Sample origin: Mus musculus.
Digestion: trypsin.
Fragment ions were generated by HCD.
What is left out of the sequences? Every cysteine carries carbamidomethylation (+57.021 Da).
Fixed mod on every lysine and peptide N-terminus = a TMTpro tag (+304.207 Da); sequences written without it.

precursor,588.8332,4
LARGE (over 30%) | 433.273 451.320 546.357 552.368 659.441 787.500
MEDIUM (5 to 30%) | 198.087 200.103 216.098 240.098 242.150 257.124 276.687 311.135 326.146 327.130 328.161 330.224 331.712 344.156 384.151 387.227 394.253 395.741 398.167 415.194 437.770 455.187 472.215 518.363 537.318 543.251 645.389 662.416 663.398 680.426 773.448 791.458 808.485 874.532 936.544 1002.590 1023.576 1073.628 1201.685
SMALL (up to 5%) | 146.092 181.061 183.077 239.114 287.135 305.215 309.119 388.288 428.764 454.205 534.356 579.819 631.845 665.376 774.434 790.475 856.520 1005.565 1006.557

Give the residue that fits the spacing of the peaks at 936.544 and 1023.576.
Spacing 87.032 -> serine (S), residue mass 87.032.

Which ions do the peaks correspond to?
m/z 451.32: y1 +K
m/z 552.37: y2 +T
m/z 276.69: y2++
m/z 680.43: y3 +Q
m/z 808.49: y4 +Q
m/z 936.54: y6 +GA
m/z 1023.58: y7 +S
m/z 433.27: b1 +Q
m/z 546.36: b2 +L
m/z 659.44: b3 +L
m/z 787.50: b4 +Q
m/z 874.53: b5 +S
m/z 1002.59: b6 +Q
m/z 1073.63: b7 +A
m/z 1201.69: b8 +Q
m/z 534.36: y2-H2O
m/z 662.42: y3-H2O
m/z 663.40: y3-NH3
m/z 331.71: y3-H2O++
m/z 790.48: y4-H2O
m/z 791.46: y4-NH3
m/z 395.74: y4-H2O++
m/z 1005.57: y7-H2O
m/z 1006.56: y7-NH3
m/z 856.52: b5-H2O
m/z 518.36: a2
m/z 198.09: int QS-H2O
m/z 200.10: int QA
m/z 216.10: int QS
m/z 242.15: int LQ
m/z 257.12: int QQ
m/z 287.14: int SQA
m/z 326.15: int QSQ-H2O
m/z 328.16: int QAQ
m/z 344.16: int QSQ
m/z 415.19: int QSQA
m/z 305.22: whole tag

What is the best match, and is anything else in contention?
QLLQSQAQQSGAQQTK [almost certain]

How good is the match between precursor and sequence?
The mass error is -0.7 ppm, as the calculated m/z is 588.8336.

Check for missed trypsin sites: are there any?
None were missed.

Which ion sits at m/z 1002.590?
It is b6 at m/z 1002.590: the first 6 residues (QLLQSQ), charge 1+.